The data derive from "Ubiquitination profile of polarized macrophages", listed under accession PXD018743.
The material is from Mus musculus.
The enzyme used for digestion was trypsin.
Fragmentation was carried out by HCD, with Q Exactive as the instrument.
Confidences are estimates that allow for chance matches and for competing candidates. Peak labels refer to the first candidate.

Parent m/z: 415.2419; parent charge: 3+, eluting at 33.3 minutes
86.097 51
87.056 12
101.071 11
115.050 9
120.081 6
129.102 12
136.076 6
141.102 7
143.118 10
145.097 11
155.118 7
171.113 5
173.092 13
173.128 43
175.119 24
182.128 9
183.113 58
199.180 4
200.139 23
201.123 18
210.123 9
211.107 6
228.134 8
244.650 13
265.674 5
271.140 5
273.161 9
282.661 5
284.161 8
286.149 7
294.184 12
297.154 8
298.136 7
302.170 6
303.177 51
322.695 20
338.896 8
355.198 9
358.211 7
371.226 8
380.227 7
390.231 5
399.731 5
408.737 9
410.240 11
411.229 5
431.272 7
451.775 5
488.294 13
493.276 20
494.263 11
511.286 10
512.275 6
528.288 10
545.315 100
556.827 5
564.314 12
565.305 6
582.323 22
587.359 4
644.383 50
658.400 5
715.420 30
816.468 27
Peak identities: 175.119: y1+ +R; 303.177: y2+ +Q; 545.315: y3+ +K(gg); 273.161: y3++; 644.383: y4+ +V; 322.695: y4++; 715.420: y5+ +A; 358.211: y5++; 816.468: y6+ +T; 408.737: y6++; 228.134: b2+ +QV; 286.149: y2-NH3+; 528.288: y3-NH3+; 399.731: y6-H2O++; 210.123: b2-H2O+; 211.107: b2-NH3+; 297.154: b3-H2O+; 298.136: b3-NH3+; 410.240: b4-H2O+; 511.286: b5-H2O+; 512.275: b5-NH3+; 582.323: b6-H2O+; 101.071: a1+; 200.139: a2+; 143.118: int. AV-CO; 145.097: int. TA-CO; 171.113: int. AV; 173.092: int. TA; 173.128: int. SL-CO; 183.113: int. SL-H2O; 201.123: int. SL; 284.161: int. SLT-H2O; 302.170: int. SLT; 86.097: imm(L/I)
Candidate: QVSLTAVK(gg)QR (high, 99%)
Modifications: a diglycine remnant of ubiquitin on K8
Elemental formula: C52H94N18O17
Calculated monoisotopic mass: 1242.7044 Da
Explained intensity: 74%
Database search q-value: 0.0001
Protein: Cyclin-F (Ccnf, P51944)
Organism: Mus musculus
Order not fixed by the main ion series: Q1-V2, S3-L4